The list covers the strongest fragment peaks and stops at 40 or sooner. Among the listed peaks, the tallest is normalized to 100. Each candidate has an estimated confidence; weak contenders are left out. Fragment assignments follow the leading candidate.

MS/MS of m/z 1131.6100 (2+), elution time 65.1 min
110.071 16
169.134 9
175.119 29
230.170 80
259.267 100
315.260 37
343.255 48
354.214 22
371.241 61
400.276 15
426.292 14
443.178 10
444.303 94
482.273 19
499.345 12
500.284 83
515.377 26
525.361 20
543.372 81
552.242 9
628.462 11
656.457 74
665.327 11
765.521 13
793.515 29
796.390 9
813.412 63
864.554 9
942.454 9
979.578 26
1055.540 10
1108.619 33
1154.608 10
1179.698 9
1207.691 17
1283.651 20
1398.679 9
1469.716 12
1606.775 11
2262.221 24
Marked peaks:
mz,ion
175.119,y1
371.241,y3
500.284,y4
813.412,y7
942.454,y8
1055.540,y9
1154.608,y10
1283.651,y11
1398.679,y12
1469.716,y13
1606.775,y14
343.255,b1
444.303,b2
543.372,b3
656.457,b4
793.515,b5
864.554,b6
979.578,b7
1108.619,b8
1207.691,b9
354.214,y3-NH3
482.273,y4-H2O
796.390,y7-NH3
426.292,b2-H2O
525.361,b3-H2O
315.260,a1
515.377,a3
628.462,a4
765.521,a5
1179.698,a9
2262.221,p
443.178,int. EPTD
110.071,immonium H
230.170,intact tag
Top hit: [TMT6plex]-ITVLHADEVIEPTDEPVR
Certainty: 0.99
Runners-up: none
Mods: a TMT 6/10/11-plex tag on the N-terminus; Formula: C97[13C]4H165N24[15N]O33; Explained intensity: 87%; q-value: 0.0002; Observed mass: 2261.205 Da

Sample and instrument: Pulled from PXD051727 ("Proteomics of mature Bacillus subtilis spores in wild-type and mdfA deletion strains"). This sample is of Bacillus subtilis PY79 origin. Experimental condition: strain: PY79; material: mature spores; extract: high pH reversed-phase peptide fraction; fraction: 1. The protein sample was treated with trypsin for digestion. Instrument used: Orbitrap Fusion.